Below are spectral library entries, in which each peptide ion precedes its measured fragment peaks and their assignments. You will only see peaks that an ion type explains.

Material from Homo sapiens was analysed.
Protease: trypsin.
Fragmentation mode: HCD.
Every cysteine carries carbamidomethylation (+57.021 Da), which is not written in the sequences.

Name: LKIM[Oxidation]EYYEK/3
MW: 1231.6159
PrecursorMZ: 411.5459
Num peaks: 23
129.102 100 y1-H2O
130.086 28 y1-NH3
136.076 77 imm Y
147.113 44 y1
214.192 3 a2
224.176 4 b2-H2O
225.160 4 b2-NH3
242.186 7 b2
258.145 30 y2-H2O
276.155 22 y2
337.261 4 b3-H2O
355.271 4 b3
389.225 4 int(KIM[Oxidation])
390.168 7 int(IM[Oxidation]E)
421.212 3 y3-H2O
438.311 3 b4-CH4SO
439.218 27 y3
440.147 9 int(M[Oxidation]EY)
456.180 4 int(EYY)
518.266 7 int(KIM[Oxidation]E)
551.770 3 y8-NH3(2+)
560.282 18 y8(2+)
602.293 12 y4
Posterior probability: 0.99

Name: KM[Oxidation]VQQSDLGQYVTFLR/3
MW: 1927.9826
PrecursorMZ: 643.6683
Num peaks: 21
101.070 24 imm Q
120.080 95 imm F
136.075 74 imm Y
173.127 21 int(VT-CO)
175.118 32 y1
186.087 20 int(GQ)
201.122 31 int(VT)
249.124 15 int(TF)
276.134 16 b2
288.202 14 y2
417.197 18 b7(2+)
435.274 16 y3
503.266 24 b4
519.297 9 y4-NH3
536.319 98 y4
635.386 100 y5
769.398 10 y13-NH3(2+)
798.447 83 y6
833.380 68 b7
983.529 49 y8
1003.507 19 b9
Posterior probability: 0.99

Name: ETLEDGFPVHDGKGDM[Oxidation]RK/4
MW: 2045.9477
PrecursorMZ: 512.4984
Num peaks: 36
110.073 7 imm H
120.082 56 imm F
129.104 16 y1-H2O
147.115 2 y1
203.105 10 a2
213.089 13 b2-H2O
231.100 6 b2
302.100 2 int(EDG)
320.127 3 int(DGF)
326.174 8 b3-H2O
386.255 4 y3-CH4SO
404.216 8 y7(2+)
419.217 35 y11(3+)
449.220 7 int(PVHD)
450.252 11 y3
461.728 3 y8(2+)
468.236 3 y12(3+)
487.247 4 y13(3+)
498.257 8 y9-CH4SO(2+)
525.590 9 y14(3+)
525.923 13 y14(3+) M+1
530.258 30 y9(2+)
579.793 12 y10(2+)
596.321 26 y11-CH4SO(2+)
619.317 9 y11-H2O(2+)
622.298 3 y5
628.321 100 y11(2+)
701.852 4 y12(2+)
730.365 15 y13(2+)
743.421 2 y7-CH4SO
755.884 7 y14-CH4SO(2+)
787.881 10 y14(2+)
788.382 14 y14(2+) M+1
852.403 4 y15(2+)
858.457 3 y8-CH4SO
922.450 4 y8
Posterior probability: 0.99